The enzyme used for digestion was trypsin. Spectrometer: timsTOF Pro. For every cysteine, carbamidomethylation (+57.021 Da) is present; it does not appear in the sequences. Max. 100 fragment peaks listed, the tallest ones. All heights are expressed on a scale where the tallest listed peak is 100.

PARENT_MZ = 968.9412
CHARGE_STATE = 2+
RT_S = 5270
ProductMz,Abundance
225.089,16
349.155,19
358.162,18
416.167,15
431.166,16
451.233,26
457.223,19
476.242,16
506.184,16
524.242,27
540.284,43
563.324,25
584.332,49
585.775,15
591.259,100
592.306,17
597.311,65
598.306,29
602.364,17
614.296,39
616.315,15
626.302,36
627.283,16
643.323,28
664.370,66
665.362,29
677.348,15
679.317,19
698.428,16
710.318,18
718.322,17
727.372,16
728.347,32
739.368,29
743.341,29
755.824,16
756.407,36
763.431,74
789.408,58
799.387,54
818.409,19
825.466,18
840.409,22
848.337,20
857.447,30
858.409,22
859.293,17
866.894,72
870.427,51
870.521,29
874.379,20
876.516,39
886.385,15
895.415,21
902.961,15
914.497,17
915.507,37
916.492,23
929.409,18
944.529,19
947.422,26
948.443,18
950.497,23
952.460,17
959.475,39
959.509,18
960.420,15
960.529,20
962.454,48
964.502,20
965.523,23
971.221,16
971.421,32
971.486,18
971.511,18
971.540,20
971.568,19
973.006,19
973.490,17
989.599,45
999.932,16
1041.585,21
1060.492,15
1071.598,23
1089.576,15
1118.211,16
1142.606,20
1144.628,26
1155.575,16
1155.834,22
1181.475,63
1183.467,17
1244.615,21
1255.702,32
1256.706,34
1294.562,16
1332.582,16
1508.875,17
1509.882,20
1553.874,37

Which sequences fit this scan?
FGPNGGLIFCMEYFER
Reliability: 99%

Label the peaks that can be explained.
866.894 y14^2, 1181.475 y8, 614.296 y4, 626.302 b7-NH3, 756.407 b8, 743.341 y5, 643.323 b7, 451.233 y3, 895.415 y15^2, 874.379 y6, 1294.562 y9, 960.420 p-NH3^2
Probably mixed in: EMSTVANDVIIVTSSLTR (2+), giving 664.370 y6, 763.431 y7, 876.516 y8, 947.422 b9, 989.599 y9